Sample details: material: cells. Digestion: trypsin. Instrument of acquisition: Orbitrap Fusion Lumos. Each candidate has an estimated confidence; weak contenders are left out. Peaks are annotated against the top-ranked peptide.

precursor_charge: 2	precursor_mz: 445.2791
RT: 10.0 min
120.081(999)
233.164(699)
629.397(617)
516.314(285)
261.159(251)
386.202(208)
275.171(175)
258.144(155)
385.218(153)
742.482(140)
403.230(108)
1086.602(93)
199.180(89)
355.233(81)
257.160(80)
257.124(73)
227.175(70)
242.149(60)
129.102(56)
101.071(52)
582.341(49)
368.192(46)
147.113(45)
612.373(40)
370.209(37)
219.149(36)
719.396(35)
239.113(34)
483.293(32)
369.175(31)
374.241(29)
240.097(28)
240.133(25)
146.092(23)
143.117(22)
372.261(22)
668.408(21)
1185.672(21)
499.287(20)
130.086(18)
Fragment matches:
  120.081 immonium F
  233.164 a2
  629.397 y5
  516.314 y4
  261.159 b2
  386.202 y3-NH3
  275.171 y2
  258.144 y2-NH3
  385.218 y3-H2O
  742.482 y6
  403.230 y3
  199.180 internal LL-CO
  355.233 internal LLQ
  257.160 y2-H2O
  257.124 internal QQ
  227.175 internal LL
  242.149 internal LQ
  129.102 y1-H2O
  101.071 immonium Q
  147.113 y1
  612.373 y5-NH3
  370.209 internal LQQ
  483.293 internal LLQQ
  374.241 b3
  499.287 y4-NH3
  130.086 y1-NH3
Top hit: FLLLQQK (99%)
Cleavages seen: 6 of 6 | Neutral mass: 888.544 Da | Order not fixed by the main ion series: none